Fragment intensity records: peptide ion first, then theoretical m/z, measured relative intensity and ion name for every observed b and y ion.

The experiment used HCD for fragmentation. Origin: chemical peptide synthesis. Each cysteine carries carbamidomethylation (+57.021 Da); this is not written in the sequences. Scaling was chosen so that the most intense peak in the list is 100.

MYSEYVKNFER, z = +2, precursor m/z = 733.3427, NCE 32
175.119:24 = y_1
295.111:39 = b_2
304.162:5 = y_2
347.188:3 = y_5^2
382.143:18 = b_3
396.722:4 = y_6^2
451.230:12 = y_3
478.253:16 = y_7^2
511.186:11 = b_4
542.775:9 = y_8^2
565.273:43 = y_4
586.291:54 = y_9^2
667.822:32 = y_10^2
674.249:4 = b_5
693.368:75 = y_5
792.436:62 = y_6
955.500:65 = y_7
1084.542:29 = y_8
1171.574:100 = y_9
1334.638:15 = y_10

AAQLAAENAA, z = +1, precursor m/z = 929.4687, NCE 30
143.081:15 = b_2
161.092:2 = y_2
271.140:100 = b_3
275.135:7 = y_3
384.224:73 = b_4
404.178:3 = y_4
455.261:75 = b_5
475.215:4 = y_5
526.298:42 = b_6
546.252:4 = y_6
655.341:23 = b_7
659.336:4 = y_7
769.384:14 = b_8
840.421:31 = b_9

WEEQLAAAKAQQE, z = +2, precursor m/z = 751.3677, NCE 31
148.060:11 = y_1
276.119:26 = y_2
316.129:65 = b_2
404.178:9 = y_3
445.172:36 = b_3
475.215:6 = y_4
573.230:23 = b_4
603.310:37 = y_5
613.812:4 = b_11^2
658.328:12 = y_12^2
674.347:50 = y_6
677.841:8 = b_12^2
686.314:17 = b_5
745.384:68 = y_7
757.352:9 = b_6
816.421:100 = y_8
828.389:5 = b_7
899.426:6 = b_8
929.505:41 = y_9
1057.564:14 = y_10
1098.558:7 = b_10
1186.606:24 = y_11
1226.616:9 = b_11
1315.649:6 = y_12

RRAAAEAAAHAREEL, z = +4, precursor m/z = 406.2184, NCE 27
132.102:7 = y_1
157.108:2 = b_2^2
263.664:1 = b_5^2
328.185:16 = b_6^2
335.849:19 = b_10^3
359.528:2 = b_11^3
363.704:26 = b_7^2
377.696:41 = y_6^2
399.222:83 = b_8^2
411.562:3 = b_12^3
413.214:6 = y_7^2
434.741:100 = b_9^2
448.733:2 = y_8^2
454.576:4 = b_13^3
484.251:5 = y_9^2
489.255:2 = y_14^3
497.591:30 = b_14^3
503.270:2 = b_10^2
546.288:6 = y_4
548.773:2 = y_10^2
584.291:2 = y_11^2
617.325:40 = y_5
754.384:10 = y_6
797.438:1 = b_8
825.421:2 = y_7

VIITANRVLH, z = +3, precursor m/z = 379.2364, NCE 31
156.077:100 = y_1
213.160:18 = b_2
269.161:9 = y_2
355.209:8 = y_6^2
368.229:2 = y_3
405.733:45 = y_7^2
462.275:32 = y_8^2
518.817:3 = y_9^2
524.330:1 = y_4
638.373:14 = y_5
709.410:43 = y_6
768.473:24 = b_7
810.458:68 = y_7
923.542:3 = y_8

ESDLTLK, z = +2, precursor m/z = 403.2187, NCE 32
147.113:100 = y_1
217.082:5 = b_2
260.197:63 = y_2
338.697:2 = y_6^2
361.245:100 = y_3
474.329:40 = y_4
589.356:42 = y_5
676.388:17 = y_6

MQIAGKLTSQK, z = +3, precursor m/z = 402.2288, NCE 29
147.113:36 = y_1
260.106:79 = b_2
275.171:9 = y_2
288.671:2 = y_5^2
352.719:11 = y_6^2
362.203:37 = y_3
373.190:12 = b_3
381.229:43 = y_7^2
416.748:100 = y_8^2
444.228:2 = b_4
463.251:83 = y_4
473.290:68 = y_9^2
501.249:1 = b_5
537.319:11 = y_10^2
576.335:83 = y_5
629.344:1 = b_6
761.452:71 = y_7
832.489:81 = y_8
843.476:1 = b_8
945.573:4 = y_9